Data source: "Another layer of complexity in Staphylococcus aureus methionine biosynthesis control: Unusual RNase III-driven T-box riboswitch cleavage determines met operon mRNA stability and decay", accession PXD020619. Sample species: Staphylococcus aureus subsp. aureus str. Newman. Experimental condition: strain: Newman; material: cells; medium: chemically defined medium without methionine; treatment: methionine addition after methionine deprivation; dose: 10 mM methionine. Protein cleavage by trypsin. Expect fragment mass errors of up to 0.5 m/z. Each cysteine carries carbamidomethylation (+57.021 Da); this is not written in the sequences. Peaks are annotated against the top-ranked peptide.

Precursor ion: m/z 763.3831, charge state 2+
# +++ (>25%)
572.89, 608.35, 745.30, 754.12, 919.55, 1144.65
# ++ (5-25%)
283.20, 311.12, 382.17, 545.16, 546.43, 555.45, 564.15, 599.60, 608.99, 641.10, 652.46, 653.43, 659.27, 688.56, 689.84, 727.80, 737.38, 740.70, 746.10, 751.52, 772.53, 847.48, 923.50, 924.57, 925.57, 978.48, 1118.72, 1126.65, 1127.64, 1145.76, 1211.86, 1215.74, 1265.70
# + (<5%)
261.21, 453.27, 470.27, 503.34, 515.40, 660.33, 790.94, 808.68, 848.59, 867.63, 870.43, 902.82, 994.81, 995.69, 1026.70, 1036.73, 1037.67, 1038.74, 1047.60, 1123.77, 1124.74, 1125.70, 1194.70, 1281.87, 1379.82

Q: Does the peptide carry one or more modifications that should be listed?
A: Negative.

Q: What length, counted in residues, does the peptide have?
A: It contains 12 residues.

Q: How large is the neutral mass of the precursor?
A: 1524.752 Da, found by subtracting 1.00728 from the m/z and multiplying the difference by 2.

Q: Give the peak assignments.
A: y2 +NK at 261.21; y4 +HF at 545.16; y5 +N at 659.27; y6 +L at 772.53; y7 +F at 919.55; y8 +Q at 1047.60; y9 +P at 1144.65; y9++ at 572.89; y10 +A at 1215.74; y10++ at 608.35; y11++ +Y at 689.84; b2 +FY at 311.12; b3 +A at 382.17; b7 at 867.63; b9 +NH at 1118.72; b10 +F at 1265.70; b11 +N at 1379.82; y9-H2O at 1126.65; y9-NH3 at 1127.64; b6-NH3 at 737.38; a2 at 283.20; y5 isotope at 660.33; y9 isotope at 1145.76

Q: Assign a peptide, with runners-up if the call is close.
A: FYAPQFLNHFNK
Confidence: 0.99

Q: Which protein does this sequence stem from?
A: DUF4393 domain-containing protein (NWMN_0274, A0A0H3KFS4), residues 205 to 216.

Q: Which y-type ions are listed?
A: y2, y4, y5, y6, y7, y8, y9, y10 and y11.

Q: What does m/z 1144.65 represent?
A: Ion y9 is the peak at m/z 1144.65: the last 9 residues (PQFLNHFNK), charge 1+.

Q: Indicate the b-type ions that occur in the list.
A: b2, b3, b7, b9, b10 and b11.